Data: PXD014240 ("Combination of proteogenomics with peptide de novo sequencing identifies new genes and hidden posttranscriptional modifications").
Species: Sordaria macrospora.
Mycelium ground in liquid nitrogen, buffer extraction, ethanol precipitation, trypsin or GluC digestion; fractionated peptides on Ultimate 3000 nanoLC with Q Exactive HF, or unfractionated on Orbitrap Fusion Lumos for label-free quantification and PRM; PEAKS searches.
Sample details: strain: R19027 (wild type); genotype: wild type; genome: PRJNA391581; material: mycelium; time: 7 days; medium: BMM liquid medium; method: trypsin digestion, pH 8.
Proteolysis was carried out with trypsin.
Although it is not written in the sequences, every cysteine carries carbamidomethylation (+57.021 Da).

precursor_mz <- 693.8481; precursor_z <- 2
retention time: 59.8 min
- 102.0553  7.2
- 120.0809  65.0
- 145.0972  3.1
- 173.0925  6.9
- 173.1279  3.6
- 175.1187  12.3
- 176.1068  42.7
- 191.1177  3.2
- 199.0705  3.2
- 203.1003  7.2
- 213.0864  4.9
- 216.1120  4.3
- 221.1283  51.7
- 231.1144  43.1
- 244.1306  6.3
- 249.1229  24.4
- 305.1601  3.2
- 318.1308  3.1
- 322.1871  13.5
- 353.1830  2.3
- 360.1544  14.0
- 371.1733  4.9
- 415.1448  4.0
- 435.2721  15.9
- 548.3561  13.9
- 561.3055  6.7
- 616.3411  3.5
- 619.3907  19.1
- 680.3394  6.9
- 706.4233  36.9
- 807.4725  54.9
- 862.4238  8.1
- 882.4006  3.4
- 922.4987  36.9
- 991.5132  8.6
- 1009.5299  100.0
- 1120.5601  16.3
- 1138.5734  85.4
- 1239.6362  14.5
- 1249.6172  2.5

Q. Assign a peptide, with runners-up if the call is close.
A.
1. FTESDTSALLFR | confident, 99%

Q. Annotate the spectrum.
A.
- y1, 175.12
- y2, 322.19
- y3, 435.27
- y4, 548.36
- y5, 619.39
- y6, 706.42
- y7, 807.47
- y8, 922.50
- y9, 1009.53
- y10, 1138.57
- b2, 249.12
- y2-NH3, 305.16
- y9-H2O, 991.51
- y10-H2O, 1120.56
- b2-H2O, 231.11
- b3-H2O, 360.15
- a2, 221.13
- internal TES, 318.13
- imm E, 102.06
- imm F, 120.08

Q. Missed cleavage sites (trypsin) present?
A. It has none.

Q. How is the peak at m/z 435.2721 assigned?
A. The peak at m/z 435.2721 is the ion y3, which here means the last 3 residues (LFR), charge 1+.